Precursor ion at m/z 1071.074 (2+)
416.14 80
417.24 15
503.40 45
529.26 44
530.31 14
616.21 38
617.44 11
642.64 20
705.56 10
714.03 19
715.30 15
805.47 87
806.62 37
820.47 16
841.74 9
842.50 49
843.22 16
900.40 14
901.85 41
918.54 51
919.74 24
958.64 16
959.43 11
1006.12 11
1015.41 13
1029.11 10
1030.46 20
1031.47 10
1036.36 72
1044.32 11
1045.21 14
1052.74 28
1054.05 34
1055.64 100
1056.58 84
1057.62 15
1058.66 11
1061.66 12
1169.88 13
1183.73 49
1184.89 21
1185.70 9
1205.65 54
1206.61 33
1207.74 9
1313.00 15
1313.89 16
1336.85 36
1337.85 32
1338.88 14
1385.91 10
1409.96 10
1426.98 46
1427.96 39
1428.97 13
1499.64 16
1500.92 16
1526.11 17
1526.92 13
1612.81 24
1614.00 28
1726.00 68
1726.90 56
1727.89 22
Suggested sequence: [-17.0265]-QVEYLVNEKHIYLLPSGR
Conf.: 99%
Modifications: cyclisation to pyroglutamate on the N-terminus | Molecular formula: C99H153N25O28 | Calculated monoisotopic mass: 2140.1317 Da | Intensity explained: 72% | Source protein: Aspartate aminotransferase, cytoplasmic (Got1, P05201) | Protein's organism: Mus musculus
Assignments: 416.14 y4, 529.26 y5 +L, 642.64 y6 +L, 805.47 y7 +Y, 918.54 y8 +I, 1055.64 y9 +H, 1183.73 y10 +K, 1313.00 y11 +E, 1426.98 y12 +N, 714.03 y12++, 1526.11 y13 +V, 901.85 y15++ +YL, 503.40 b4, 616.21 b5 +L, 715.30 b6 +V, 958.64 b8 +NE, 1336.85 b11 +KHI, 1499.64 b12 +Y, 1612.81 b13 +L, 1726.00 b14 +L, 1205.65 b10-H2O, 417.24 y4 13C, 530.31 y5 13C, 806.62 y7 13C, 919.74 y8 13C, 1056.58 y9 13C, 1184.89 y10 13C, 1206.61 b10-H2O 13C, 1313.89 y11 13C, 1337.85 b11 13C, 1427.96 y12 13C, 1526.92 y13 13C, 1614.00 b13 13C, 1726.90 b14 13C

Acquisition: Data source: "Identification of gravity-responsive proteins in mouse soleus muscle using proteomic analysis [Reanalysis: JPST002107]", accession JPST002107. Taxon: Mus musculus. Digestion was done with trypsin. For these measurements the instrument was LTQ Orbitrap Elite and fragmentation was done by CID. MS2 resolution: low (0.5 m/z tolerance).